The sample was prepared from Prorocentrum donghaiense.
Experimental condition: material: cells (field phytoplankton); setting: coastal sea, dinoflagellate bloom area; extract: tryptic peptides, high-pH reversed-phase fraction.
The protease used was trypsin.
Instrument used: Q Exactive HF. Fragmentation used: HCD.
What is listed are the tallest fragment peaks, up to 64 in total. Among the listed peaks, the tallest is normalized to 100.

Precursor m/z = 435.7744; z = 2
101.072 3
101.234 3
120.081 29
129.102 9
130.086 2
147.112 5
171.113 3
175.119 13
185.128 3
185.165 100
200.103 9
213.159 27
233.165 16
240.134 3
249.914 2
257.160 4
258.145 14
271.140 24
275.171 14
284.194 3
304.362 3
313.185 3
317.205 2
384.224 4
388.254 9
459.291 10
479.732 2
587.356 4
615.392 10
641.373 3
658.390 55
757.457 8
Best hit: LVAQALQK
ID confidence: very strong
Next best: nothing close
Modified residues: none
Elemental formula: C39H71N11O11
Theoretical neutral mass: 869.5335 Da
Precursor error: +0.9 ppm
Bonds covered: 7 of 7
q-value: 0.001
Protein match: Uncharacterized protein (PCOR1329_LOCUS62500, A0ABN9VYX9)
Position in protein: 152-159
Stretches of unproven order: none
Annotation:
y1	147.112
y2	275.171
y3	388.254
y4	459.291
y5	587.356
y6	658.390
y7	757.457
b2	213.159
b3	284.194
y1-H2O	129.102
y1-NH3	130.086
y2-H2O	257.160
y2-NH3	258.145
a2	185.165
int VA	171.113
int AL	185.128
int AQ	200.103
int AQA	271.140
int QAL	313.185
int AQAL	384.224
imm Q	101.072